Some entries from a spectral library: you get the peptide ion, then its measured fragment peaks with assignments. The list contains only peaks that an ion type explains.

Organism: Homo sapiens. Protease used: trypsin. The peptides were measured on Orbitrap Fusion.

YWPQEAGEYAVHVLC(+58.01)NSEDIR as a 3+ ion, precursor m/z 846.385
Mz=110.07 | I=1510 | ann=imm(H)
Mz=136.08 | I=3691 | ann=imm(Y)
Mz=159.09 | I=1373 | ann=imm(W)
Mz=175.12 | I=1406 | ann=y_1
Mz=226.12 | I=4982 | ann=internal PQ
Mz=288.20 | I=9999 | ann=y_2
Mz=322.16 | I=5776 | ann=a_2
Mz=350.15 | I=3130 | ann=b_2
Mz=355.16 | I=1683 | ann=internal PQE
Mz=426.20 | I=1391 | ann=internal PQEA
Mz=622.29 | I=2502 | ann=y_10++
Mz=730.01 | I=4262 | ann=y_19+++
Mz=881.91 | I=1981 | ann=y_15++
Mz=894.37 | I=3217 | ann=y_7
Mz=917.43 | I=1402 | ann=y_16++
Mz=981.95 | I=2419 | ann=y_17++
Mz=982.45 | I=4106 | ann=y_17++ isotope
Mz=1007.45 | I=5068 | ann=y_8
Mz=1094.51 | I=3752 | ann=y_19++
Mz=1095.01 | I=6933 | ann=y_19++ isotope
Mz=1106.52 | I=3486 | ann=y_9
Mz=1243.57 | I=3591 | ann=y_10
Confidence: 0.99

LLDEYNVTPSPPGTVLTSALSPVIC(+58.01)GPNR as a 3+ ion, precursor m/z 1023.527
Mz=197.13 | I=609 | ann=internal PV
Mz=443.24 | I=1811 | ann=y_4
Mz=471.25 | I=947 | ann=b_4
Mz=604.25 | I=1754 | ann=y_5
Mz=717.34 | I=1467 | ann=y_6
Mz=748.36 | I=572 | ann=b_6
Mz=830.40 | I=959 | ann=b_7-NH3
Mz=847.42 | I=2610 | ann=b_7
Mz=913.46 | I=9999 | ann=y_8
Mz=920.49 | I=609 | ann=y_18++
Mz=930.46 | I=691 | ann=b_8-H2O
Mz=948.47 | I=1343 | ann=b_8
Mz=960.02 | I=607 | ann=y_19-H2O++
Mz=960.51 | I=1158 | ann=y_19-NH3++
Mz=969.02 | I=2746 | ann=y_19++
Mz=969.52 | I=3923 | ann=y_19++ isotope
Mz=1000.49 | I=7011 | ann=y_9
Mz=1113.58 | I=4631 | ann=y_10
Mz=1115.54 | I=801 | ann=b_10-NH3
Mz=1184.62 | I=1108 | ann=y_11
Mz=1271.64 | I=1097 | ann=y_12
Mz=1372.68 | I=900 | ann=y_13
Confidence: 0.99

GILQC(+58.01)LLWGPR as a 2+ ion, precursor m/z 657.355
Mz=143.12 | I=4577 | ann=a_2
Mz=171.11 | I=2232 | ann=b_2
Mz=175.12 | I=2276 | ann=y_1
Mz=242.15 | I=3852 | ann=internal LQ
Mz=284.20 | I=1041 | ann=b_3
Mz=329.19 | I=5517 | ann=y_3
Mz=355.24 | I=870 | ann=internal ILQ
Mz=515.28 | I=5371 | ann=y_4
Mz=628.36 | I=2663 | ann=y_5
Mz=741.45 | I=2802 | ann=y_6
Mz=902.46 | I=9999 | ann=y_7
Mz=1013.49 | I=2273 | ann=y_8-NH3
Mz=1030.52 | I=6904 | ann=y_8
Mz=1143.60 | I=1946 | ann=y_9
Confidence: 0.99